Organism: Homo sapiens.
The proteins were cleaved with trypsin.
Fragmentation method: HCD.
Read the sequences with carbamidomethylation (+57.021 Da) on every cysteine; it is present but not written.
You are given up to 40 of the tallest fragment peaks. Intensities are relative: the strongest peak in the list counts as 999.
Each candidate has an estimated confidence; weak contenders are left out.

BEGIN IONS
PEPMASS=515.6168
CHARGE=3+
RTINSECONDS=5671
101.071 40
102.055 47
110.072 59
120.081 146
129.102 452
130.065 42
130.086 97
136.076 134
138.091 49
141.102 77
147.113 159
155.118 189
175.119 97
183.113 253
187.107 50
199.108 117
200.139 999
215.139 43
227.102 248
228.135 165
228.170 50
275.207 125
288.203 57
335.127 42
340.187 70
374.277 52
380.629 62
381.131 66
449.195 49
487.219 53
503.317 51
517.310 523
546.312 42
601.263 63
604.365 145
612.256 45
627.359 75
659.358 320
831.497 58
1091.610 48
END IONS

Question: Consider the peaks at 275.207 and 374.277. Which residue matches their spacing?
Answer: A residue mass of 99.068, that of valine (V), matches the observed gap of 99.070.

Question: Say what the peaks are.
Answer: y1 = 147.113 | y2 = 275.207 | y3 = 374.277 | y4 = 503.317 | y5 = 604.365 | y7 = 831.497 | y9 = 1091.610 | y9^2+ = 546.312 | y11^2+ = 659.358 | b2 = 228.135 | y1-H2O = 129.102 | y1-NH3 = 130.086 | y11-CH4SO^2+ = 627.359 | a2 = 200.139 | int. PE-CO = 199.108 | int. IT = 215.139 | int. PE = 227.102 | int. VK = 228.170 | int. LPE = 340.187 | int. PEIM(ox) = 487.219 | int. PEIM(ox)N = 601.263 | immonium E = 102.055

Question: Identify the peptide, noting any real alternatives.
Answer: NLPEIM(ox)NITEVKK
Match probability: 0.99

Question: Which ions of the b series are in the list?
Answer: b2.